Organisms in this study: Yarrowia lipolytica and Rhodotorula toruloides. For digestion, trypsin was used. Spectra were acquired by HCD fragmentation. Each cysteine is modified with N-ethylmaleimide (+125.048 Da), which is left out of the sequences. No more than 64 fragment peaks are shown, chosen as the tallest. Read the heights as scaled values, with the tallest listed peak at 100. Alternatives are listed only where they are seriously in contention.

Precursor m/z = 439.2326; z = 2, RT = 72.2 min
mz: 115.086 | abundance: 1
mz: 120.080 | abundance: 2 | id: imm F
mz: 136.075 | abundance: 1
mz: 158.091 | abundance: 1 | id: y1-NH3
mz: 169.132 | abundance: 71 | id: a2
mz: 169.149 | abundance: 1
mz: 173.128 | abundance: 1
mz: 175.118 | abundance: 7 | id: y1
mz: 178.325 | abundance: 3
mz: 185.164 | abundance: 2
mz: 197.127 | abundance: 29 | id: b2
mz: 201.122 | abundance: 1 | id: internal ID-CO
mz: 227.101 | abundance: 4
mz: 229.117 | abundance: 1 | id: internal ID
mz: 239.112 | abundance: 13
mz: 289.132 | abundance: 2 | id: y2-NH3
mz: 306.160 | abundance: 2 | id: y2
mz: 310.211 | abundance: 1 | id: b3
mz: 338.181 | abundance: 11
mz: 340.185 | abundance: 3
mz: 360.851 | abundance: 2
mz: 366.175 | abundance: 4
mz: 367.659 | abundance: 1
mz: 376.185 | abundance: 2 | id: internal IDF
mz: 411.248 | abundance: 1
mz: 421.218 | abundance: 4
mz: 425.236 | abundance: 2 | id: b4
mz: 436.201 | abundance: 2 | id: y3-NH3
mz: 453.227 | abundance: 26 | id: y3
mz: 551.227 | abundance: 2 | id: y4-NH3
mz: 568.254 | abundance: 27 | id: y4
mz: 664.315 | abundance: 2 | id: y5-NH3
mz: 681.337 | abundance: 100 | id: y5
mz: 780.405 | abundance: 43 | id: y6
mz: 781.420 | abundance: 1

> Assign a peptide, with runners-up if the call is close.
PVIDFMR
P(correct): 0.99

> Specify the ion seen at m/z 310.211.
The peak at m/z 310.211 comes from b3, that is, the first 3 residues (PVI), charge 1+.

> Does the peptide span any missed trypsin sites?
There are none.

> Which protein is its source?
U3 small nucleolar RNA-associated protein 10 (FGENESH: predicted gene_13.77, A0A0K3CT51, Rhodotorula toruloides), residues 1300 to 1306 (other genes whose proteins hold it: 2).